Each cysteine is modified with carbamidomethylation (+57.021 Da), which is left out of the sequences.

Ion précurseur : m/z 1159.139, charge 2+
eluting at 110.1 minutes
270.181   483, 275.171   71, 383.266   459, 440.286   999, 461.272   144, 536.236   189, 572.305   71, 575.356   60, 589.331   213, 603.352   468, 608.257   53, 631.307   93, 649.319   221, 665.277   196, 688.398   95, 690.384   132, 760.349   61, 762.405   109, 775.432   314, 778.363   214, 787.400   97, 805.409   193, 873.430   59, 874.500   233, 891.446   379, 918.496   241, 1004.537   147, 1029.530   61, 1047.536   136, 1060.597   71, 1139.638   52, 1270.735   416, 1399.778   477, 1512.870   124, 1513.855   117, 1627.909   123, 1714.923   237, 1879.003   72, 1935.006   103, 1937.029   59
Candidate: [+43.0058]-LLLGYSDIEIPSVVSVQSVQK (secure)
Modifications: carbamylation on the N-terminus
Formula: C104H173N25O34
Calculated mass: 2316.2577 Da
Protein's organism: Homo sapiens
Order not shown by the fragments: L1-L2, I10-P11, S12-V13, S18-V19, Q20-K21
Matched peaks: 275.171 [y2] | 461.272 [y4] | 589.331 [y5] | 688.398 [y6] | 775.432 [y7] | 874.500 [y8] | 1060.597 [y10] | 1270.735 [y12] | 1399.778 [y13] | 1512.870 [y14] | 1714.923 [y16] | 1935.006 [y18] | 270.181 [b2] | 383.266 [b3] | 440.286 [b4] | 603.352 [b5] | 690.384 [b6] | 805.409 [b7] | 918.496 [b8] | 1047.536 [b9] | 572.305 [y5-NH3] | 1139.638 [y11-H2O] | 787.400 [b7-H2O] | 1029.530 [b9-H2O] | 575.356 [a5]

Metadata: Organism(s): Homo sapiens. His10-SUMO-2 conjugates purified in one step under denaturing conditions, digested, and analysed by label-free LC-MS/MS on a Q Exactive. Conditions of this sample: strain: U2OS; treatment: hydroxyurea; time: 24 h; extract: His10-SUMO-2 conjugate purification (denaturing). The proteins had been digested by trypsin. Which fragmentation method? HCD.